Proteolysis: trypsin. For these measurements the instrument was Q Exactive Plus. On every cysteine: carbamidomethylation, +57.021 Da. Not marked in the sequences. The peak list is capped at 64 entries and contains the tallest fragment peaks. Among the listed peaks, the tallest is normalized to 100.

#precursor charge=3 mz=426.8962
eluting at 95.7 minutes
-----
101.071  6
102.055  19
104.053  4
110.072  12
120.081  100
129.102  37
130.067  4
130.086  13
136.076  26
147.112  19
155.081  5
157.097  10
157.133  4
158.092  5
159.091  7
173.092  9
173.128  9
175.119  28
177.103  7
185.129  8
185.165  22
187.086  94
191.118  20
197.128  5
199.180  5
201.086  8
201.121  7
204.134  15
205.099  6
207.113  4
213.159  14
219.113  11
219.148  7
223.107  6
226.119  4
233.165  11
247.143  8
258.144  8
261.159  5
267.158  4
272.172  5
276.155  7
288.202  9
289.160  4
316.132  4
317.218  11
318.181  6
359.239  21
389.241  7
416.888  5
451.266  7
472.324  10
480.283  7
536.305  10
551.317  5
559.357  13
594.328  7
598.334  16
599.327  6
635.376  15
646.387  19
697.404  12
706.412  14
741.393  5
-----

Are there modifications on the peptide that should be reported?
No, there is none to report.

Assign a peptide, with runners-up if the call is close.
#1 AETMTVSSLAIR: confident

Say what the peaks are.
- 175.12: y1
- 288.20: y2
- 359.24: y3
- 472.32: y4
- 559.36: y5
- 646.39: y6
- 201.09: b2
- 158.09: y1-NH3
- 173.09: a2
- 102.06: immonium E
- 104.05: immonium M

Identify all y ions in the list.
y1, y2, y3, y4, y5 and y6.

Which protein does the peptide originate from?
Band 4.1-like protein 1 (Epb41l1, Q9Z2H5), residues 696 to 707.

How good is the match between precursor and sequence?
Taking 426.8956 as the calculated m/z, the error equals +1.4 ppm.